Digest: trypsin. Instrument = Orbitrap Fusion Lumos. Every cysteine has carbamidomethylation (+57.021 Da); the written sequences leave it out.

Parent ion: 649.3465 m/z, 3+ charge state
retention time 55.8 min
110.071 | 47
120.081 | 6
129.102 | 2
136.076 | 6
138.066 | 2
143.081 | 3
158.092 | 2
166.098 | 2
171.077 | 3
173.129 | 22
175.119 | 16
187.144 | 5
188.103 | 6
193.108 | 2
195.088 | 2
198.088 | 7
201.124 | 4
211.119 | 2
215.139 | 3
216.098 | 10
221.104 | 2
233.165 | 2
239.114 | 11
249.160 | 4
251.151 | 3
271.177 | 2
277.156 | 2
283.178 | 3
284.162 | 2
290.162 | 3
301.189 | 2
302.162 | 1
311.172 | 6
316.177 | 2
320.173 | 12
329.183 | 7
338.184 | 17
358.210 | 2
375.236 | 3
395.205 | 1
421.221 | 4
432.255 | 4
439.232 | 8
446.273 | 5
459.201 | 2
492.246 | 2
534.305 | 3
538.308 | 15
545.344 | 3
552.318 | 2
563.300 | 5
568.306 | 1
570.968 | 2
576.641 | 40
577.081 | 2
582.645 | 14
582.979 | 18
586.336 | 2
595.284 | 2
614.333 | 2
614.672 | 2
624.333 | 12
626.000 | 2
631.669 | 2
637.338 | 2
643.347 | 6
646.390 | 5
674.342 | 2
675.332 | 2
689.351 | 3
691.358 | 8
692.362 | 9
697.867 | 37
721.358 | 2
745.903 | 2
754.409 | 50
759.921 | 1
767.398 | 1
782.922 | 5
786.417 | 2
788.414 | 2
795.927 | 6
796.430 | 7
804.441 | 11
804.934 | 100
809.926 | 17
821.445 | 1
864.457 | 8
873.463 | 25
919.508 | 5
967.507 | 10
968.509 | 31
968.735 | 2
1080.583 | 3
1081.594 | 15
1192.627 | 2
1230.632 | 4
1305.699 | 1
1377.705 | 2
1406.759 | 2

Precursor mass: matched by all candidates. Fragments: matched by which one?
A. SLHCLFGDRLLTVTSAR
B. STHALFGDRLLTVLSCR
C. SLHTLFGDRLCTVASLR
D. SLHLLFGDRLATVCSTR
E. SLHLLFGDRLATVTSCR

(C)

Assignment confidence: near certain
Peak annotations:
ion	m/z
y1	175.119
y3	375.236
y4	446.273
y5	545.344
y6	646.390
y8	919.508
y9^2	538.308
y11^2	624.333
y12^2	697.867
y13^2	754.409
y14^2	804.934
y15^2	873.463
y15^3	582.645
b2	201.124
b3	338.184
b4	439.232
b5	552.318
y1-NH3	158.092
y2-NH3	271.177
y3-NH3	358.210
y7-H2O	788.414
y7-NH3^2	395.205
y11-NH3	1230.632
y12-NH3	1377.705
y12-NH3^2	689.351
y13-NH3^2	745.903
y14-H2O^2	795.927
y15-H2O^2	864.457
b3-H2O	320.173
b4-H2O	421.221
b5-H2O	534.305
a2	173.129
precursor-H2O^3	643.347
internal-TL-CO	187.144
internal-HT-CO	211.119
internal-TL	215.139
internal-HT-H2O	221.104
internal-HT	239.114
internal-LH	251.151
immonium H	110.071
immonium F	120.081
y15^3 13C	582.979
y14-H2O^2 13C	796.430